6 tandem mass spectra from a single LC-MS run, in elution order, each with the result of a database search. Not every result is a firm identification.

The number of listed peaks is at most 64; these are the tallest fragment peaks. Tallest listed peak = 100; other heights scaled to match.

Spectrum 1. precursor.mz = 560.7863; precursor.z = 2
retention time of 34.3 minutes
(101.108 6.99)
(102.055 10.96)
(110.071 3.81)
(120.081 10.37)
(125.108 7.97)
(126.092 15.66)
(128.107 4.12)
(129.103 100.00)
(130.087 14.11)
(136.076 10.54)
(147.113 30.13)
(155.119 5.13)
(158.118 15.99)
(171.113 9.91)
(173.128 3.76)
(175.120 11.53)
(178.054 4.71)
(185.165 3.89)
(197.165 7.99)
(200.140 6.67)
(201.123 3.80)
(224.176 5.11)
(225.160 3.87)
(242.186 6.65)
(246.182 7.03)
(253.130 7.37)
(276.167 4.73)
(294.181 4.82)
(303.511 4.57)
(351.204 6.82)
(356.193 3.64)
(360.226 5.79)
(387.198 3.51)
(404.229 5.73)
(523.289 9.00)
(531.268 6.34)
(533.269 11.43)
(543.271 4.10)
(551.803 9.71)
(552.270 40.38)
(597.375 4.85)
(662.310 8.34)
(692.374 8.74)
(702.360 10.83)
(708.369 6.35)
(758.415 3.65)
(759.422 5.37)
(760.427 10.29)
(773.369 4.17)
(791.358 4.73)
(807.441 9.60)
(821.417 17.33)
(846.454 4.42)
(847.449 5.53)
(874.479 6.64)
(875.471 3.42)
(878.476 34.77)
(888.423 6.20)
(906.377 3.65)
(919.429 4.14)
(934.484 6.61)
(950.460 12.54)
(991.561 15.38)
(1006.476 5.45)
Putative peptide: [Acetyl]-KEEGGNLGFK, 90%
Order not shown by the fragments: G4-L7
Annotation: 101.108 (imm K); 102.055 (imm E); 120.081 (imm F); 129.103 (y1-H2O); 130.087 (y1-NH3); 147.113 (y1); 171.113 (b1); 294.181 (y2); 351.204 (y3); 552.270 (precursor-NH3(2+)); 692.374 (y7); 821.417 (y8); 950.460 (y9)

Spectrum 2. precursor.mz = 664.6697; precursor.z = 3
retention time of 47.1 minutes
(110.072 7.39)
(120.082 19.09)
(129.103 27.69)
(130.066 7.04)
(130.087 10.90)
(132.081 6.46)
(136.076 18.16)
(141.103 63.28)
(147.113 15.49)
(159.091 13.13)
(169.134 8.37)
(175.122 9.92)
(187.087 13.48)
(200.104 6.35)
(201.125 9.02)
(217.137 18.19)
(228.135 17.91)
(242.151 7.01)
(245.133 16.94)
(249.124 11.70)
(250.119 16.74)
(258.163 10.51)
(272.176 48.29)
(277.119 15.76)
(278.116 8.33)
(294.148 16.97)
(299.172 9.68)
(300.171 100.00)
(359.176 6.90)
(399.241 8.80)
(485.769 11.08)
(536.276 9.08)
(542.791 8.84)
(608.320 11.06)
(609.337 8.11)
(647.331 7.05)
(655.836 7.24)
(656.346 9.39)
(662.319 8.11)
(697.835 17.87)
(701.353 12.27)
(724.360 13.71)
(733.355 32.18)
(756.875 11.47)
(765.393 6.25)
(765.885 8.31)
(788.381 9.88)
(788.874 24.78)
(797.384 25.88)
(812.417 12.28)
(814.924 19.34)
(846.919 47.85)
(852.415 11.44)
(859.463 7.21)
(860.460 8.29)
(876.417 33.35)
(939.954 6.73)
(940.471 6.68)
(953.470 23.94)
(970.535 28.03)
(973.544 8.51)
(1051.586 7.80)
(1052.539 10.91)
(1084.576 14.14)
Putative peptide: IWVQAATW[Dioxidation]KPGADIEM[Oxidation]K, 85% or other, 15%
Order not shown by the fragments: T7-K9, P10-D13, I14-E15
Annotation: 129.103 (y1-H2O); 130.087 (y1-NH3); 147.113 (y1); 159.091 (imm W); 200.104 (QA internal); 228.135 (VQ internal); 272.176 (a2); 277.119 (y2-NH3); 294.148 (y2); 299.172 (VQA internal); 300.171 (b2); 399.241 (b3); 536.276 (y4); 662.319 (y11(2+)); 697.835 (y12(2+)); 701.353 (y13-CH4SO(2+)); 733.355 (y13(2+)); 788.381 (y14-H2O(2+)); 788.874 (y14-NH3(2+)); 797.384 (y14(2+)); 812.417 (y8-CH4SO); 814.924 (y15-CH4SO(2+)); 846.919 (y15(2+)); 876.417 (y8); 939.954 (y16(2+))

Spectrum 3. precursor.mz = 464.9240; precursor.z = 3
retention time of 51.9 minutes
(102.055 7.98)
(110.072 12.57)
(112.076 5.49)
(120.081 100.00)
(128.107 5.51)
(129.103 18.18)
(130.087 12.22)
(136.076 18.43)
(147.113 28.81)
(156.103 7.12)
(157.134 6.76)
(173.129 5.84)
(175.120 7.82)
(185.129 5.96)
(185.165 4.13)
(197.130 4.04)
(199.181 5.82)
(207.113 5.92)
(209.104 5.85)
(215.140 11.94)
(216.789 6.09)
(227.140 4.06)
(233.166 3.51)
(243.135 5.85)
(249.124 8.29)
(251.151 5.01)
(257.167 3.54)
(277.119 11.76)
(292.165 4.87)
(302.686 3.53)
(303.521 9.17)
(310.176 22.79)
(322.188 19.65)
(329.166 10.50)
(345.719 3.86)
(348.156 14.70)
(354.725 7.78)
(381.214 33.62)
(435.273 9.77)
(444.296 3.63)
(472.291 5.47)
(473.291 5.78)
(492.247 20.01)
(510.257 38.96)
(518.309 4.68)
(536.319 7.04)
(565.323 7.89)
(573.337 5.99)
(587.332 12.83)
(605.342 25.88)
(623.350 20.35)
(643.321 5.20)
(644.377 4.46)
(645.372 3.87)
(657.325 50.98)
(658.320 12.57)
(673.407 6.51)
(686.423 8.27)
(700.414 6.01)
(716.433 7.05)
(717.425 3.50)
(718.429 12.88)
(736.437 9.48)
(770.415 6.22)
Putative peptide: no peptide assigned

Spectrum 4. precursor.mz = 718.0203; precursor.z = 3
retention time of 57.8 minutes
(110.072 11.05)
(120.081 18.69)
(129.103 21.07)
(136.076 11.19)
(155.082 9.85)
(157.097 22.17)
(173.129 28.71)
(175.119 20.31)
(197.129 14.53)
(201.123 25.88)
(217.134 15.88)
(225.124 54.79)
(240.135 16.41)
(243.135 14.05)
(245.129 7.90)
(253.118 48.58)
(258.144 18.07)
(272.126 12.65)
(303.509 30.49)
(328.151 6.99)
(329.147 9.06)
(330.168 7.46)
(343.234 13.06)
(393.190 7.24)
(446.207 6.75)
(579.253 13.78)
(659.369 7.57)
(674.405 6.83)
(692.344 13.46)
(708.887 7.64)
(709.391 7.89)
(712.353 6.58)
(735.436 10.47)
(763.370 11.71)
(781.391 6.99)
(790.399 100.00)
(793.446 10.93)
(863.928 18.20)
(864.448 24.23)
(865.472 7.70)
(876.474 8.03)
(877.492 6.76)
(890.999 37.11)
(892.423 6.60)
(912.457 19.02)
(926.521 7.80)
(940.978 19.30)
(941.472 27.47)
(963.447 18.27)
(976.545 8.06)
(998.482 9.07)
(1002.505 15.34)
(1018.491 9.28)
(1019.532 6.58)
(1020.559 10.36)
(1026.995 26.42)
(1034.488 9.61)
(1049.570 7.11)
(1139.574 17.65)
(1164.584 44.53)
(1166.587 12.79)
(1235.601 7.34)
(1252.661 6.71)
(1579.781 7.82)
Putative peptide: VGDGPFPTELHD[Methyl]DLGNWIR, 45% or VGDGPFPTELHDD[Methyl]LGNWIR, 45% or other, 10%
Localization is not certain.
Annotation (first sequence): 110.072 (imm H); 120.081 (imm F); 129.103 (a2); 157.097 (b2); 175.119 (y1); 272.126 (b3); 328.151 (PTE internal); 329.147 (b4); 712.353 (precursor-NH3(3+)); 781.391 (y13-H2O(2+)); 790.399 (y13(2+)); 863.928 (y14(2+)); 912.457 (y15(2+)); 940.978 (y16(2+)); 941.472 (y16(2+) isotope); 998.482 (y17(2+)); 1002.505 (y8); 1018.491 (y18-NH3(2+)); 1026.995 (y18(2+)); 1139.574 (y9); 1235.601 (y10-NH3); 1252.661 (y10); 1579.781 (y13)

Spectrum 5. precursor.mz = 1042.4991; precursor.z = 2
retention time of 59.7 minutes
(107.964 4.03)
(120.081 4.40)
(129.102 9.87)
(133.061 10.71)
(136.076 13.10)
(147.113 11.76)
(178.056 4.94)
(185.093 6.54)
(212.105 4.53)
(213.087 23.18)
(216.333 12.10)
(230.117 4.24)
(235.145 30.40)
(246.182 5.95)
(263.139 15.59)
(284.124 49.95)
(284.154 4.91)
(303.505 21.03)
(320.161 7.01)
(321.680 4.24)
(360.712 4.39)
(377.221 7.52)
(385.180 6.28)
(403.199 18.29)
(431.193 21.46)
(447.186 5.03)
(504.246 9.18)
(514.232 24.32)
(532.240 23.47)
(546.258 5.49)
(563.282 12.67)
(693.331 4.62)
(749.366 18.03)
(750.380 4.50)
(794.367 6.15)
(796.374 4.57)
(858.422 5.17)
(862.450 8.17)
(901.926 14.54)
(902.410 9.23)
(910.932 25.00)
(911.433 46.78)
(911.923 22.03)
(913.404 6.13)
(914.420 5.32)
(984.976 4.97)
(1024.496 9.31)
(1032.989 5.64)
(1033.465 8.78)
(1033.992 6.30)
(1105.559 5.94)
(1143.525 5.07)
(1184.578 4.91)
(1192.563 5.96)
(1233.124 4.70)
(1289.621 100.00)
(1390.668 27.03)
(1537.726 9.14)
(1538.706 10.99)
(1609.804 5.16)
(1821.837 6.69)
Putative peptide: YVPDAFTPSNELWGEMVK selected as M+1, 99%
Order not shown by the fragments: Y1-V2, P3-A5, S9-E11, G14-E15
Annotation: 120.081 (imm F); 129.102 (y1-H2O); 136.076 (imm Y); 147.113 (y1); 185.093 (PS internal); 213.087 (PD internal); 235.145 (a2); 246.182 (y2); 263.139 (b2); 284.124 (PDA internal); 320.161 (AFT internal); 377.221 (y3); 431.193 (PDAF internal); 532.240 (PDAFT internal); 546.258 (b5); 563.282 (y5); 693.331 (b6); 749.366 (y6); 794.367 (b7); 796.374 (y14-NH3(2+)); 862.450 (y7); 901.926 (y16-H2O(2+)); 902.410 (y16-NH3(2+)); 910.932 (y16(2+)); 911.433 (y16(2+) isotope); 1032.989 (precursor-H2O(2+)); 1033.465 (precursor-NH3(2+)); 1192.563 (y10); 1289.621 (y11); 1390.668 (y12); 1537.726 (y13)

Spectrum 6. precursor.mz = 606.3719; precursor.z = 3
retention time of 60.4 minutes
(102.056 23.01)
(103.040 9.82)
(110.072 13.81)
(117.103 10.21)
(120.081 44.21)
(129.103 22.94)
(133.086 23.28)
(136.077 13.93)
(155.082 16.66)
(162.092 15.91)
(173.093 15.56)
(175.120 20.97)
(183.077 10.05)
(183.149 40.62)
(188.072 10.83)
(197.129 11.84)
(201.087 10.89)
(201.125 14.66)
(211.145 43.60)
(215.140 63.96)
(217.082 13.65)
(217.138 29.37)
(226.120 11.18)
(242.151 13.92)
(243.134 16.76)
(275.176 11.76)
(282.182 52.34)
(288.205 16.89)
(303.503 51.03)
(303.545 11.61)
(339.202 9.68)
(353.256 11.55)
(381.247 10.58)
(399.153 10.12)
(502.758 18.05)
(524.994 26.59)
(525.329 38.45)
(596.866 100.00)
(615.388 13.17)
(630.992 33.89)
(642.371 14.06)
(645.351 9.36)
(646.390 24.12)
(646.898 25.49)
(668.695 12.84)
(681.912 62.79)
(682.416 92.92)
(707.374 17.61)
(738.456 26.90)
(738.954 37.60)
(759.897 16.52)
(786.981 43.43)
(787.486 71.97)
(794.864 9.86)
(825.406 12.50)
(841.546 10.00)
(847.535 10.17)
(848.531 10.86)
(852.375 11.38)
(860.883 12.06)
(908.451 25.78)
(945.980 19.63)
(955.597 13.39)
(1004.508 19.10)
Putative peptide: ELPLALPQLVVPDVRR selected as M+2, 90%
Order not shown by the fragments: E1-L2, L6-V11, P12-R15
Annotation: 102.056 (a1); 175.120 (y1); 215.140 (a2); 243.134 (b2); 524.994 (y14(3+)); 525.329 (y14(3+) isotope); 642.371 (y5); 646.390 (y11(2+)); 681.912 (y12(2+)); 682.416 (y12(2+) isotope); 738.456 (y13(2+)); 738.954 (y13(2+) isotope); 786.981 (y14(2+)); 787.486 (y14(2+) isotope)

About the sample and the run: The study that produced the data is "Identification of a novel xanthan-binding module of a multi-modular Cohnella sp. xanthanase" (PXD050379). The sample was obtained from Cohnella sp. A xanthan-degrading Cohnella sp. isolate from spoiled food thickener was grown on LB, glucose mineral medium or xanthan mineral medium. Culture supernatant secretomes (three biological replicates per medium) were compared by label-free proteomics to find xanthan-induced enzymes, leading to the xanthanase CspXan9 and its novel CBM66 xanthan-binding module. Culture supernatants in LDS buffer, short NuPAGE run, in-gel trypsin digestion; nanoLC C18 110 min gradient on Q Exactive HF-X, positive DDA HCD; MaxQuant LFQ. Conditions of this sample: strain: 56 VKM B-36720; genome: JAZDQE000000000; material: culture supernatant (secretome); extract: in-gel tryptic digest. The proteins were cleaved with trypsin. Tandem mass spectra were obtained by HCD.